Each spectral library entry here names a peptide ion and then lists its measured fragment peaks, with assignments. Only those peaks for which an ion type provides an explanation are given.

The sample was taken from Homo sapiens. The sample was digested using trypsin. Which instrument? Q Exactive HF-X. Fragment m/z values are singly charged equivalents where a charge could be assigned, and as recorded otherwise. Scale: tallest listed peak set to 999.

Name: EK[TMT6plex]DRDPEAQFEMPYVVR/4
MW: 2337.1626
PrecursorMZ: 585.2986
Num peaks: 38
101.0712 103 Imm-Q
102.0552 173 a1+
104.0531 218 Imm-M
120.0811 768 Imm-F
136.0761 270 Imm-Y
158.0929 61 y1-NH3+
175.1195 296 y1+
230.1710 436 cleaved tag
233.1292 358 PY-CO internal
257.1616 87 y2-NH3+
261.1252 410 PY internal
274.1883 67 y2+
277.1193 105 FE internal
360.1930 189 PYV internal
373.2569 152 y3+
536.3209 262 y4+
602.3365 57 b3+
616.3477 57 y5-NH3+
633.3738 210 y5+
764.4158 205 y6+
855.4550 75 b5-H2O+
856.4377 58 b5-NH3+
873.4651 420 b5+
893.4583 103 y7+
1040.5256 70 y8+
1071.5671 211 a7+
1081.5477 67 b7-H2O+
1099.5616 669 b7+
1142.6040 210 a8+
1170.5999 444 b8+
1270.6628 429 a9+
1280.6418 96 b9-H2O+
1298.6580 999 b9+
1417.7325 240 a10+
1445.7267 220 b10+
1546.7749 164 a11+
1556.7490 59 b11-H2O+
1574.7705 276 b11+
Reliability: 99%

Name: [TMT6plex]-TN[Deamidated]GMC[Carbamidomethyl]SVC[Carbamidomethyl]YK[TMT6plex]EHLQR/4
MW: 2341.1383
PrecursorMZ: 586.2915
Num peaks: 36
104.0531 383 Imm-M
110.0715 212 Imm-H
133.0434 526 Imm-C(cam)
136.0761 124 Imm-Y
158.0929 34 y1-NH3+
175.1195 283 y1+
230.1710 487 cleaved tag
251.1511 41 HL internal
286.1518 57 y2-NH3+
303.1787 85 y2+
303.2239 36 a1+
331.2188 149 b1+
416.2625 115 y3+
446.2462 508 b2+
475.2729 80 a3+
485.2581 46 b3-H2O+
487.3097 34 K[TMT6plex]E internal
503.2679 999 b3+
520.3174 95 y6++
553.3221 243 y4+
606.3134 257 a4+
634.3085 467 b4+
766.3447 50 a5+
794.3398 109 b5+
810.4032 55 C[Carbamidomethyl]YK[TMT6plex]E internal
853.3772 61 a6+
863.3616 111 b6-H2O+
881.3721 115 b6+
1202.6871 289 y7+
1345.6948 92 y8-NH3+
1362.7191 941 y8+
1461.7880 232 y9+
1531.8022 50 y10-NH3+
1548.8206 382 y10+
1691.8280 39 y11-NH3+
1708.8512 181 y11+
Reliability: 99%

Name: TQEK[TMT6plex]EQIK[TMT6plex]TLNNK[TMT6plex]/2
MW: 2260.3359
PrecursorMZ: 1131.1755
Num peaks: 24
230.1708 326 cleaved tag
376.2765 66 y1+
490.3196 39 y2+
587.3381 12 y3-NH3+
604.3629 63 y3+
688.4205 16 a4+
716.4154 27 b4+
717.4502 28 y4+
818.4963 62 y5+
845.4590 51 b5+
973.5179 72 b6+
1058.6064 19 a7+
1086.5992 44 b7+
1175.7535 65 y6+
1288.8383 19 y7+
1416.8950 14 y8+
1443.8585 62 b8+
1544.9139 15 b9+
1545.9240 22 b9+ M+1
1657.9934 15 b10+
1772.0371 43 b11+
1903.2009 63 y10+
2160.2976 12 y12+
2261.3481 999 prec+
Reliability: 99%